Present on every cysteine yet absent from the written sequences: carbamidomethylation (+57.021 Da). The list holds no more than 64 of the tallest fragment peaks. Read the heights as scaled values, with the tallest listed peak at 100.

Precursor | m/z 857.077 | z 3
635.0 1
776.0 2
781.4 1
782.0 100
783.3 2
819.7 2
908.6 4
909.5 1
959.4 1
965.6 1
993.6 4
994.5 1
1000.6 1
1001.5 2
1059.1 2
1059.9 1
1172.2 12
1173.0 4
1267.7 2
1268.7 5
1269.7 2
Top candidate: LLPEMGLSQDEIELHGCAIQCR
Match probability: 60%
Other possibilities: -
Neutral mass: 2568.209 Da
Labelled peaks: y15 2+ (908.6), y17 2+ +GL (993.6), y18 2+ +M (1059.1), y20 2+ +PE (1172.2), y20 3+ (782.0)

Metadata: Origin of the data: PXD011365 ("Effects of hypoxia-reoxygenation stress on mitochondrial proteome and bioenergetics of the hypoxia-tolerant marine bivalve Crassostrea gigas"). organism=Magallana gigas. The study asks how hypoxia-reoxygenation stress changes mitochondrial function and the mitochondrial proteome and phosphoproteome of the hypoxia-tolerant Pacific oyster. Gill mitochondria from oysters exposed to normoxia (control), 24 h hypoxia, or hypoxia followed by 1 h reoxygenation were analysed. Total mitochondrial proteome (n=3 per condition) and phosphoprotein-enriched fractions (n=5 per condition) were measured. Experimental condition: material: gill mitochondria; extract: phosphoprotein-enriched mitochondrial proteins. Digestion: trypsin. The fragment scans are low resolution (about ±0.5 m/z).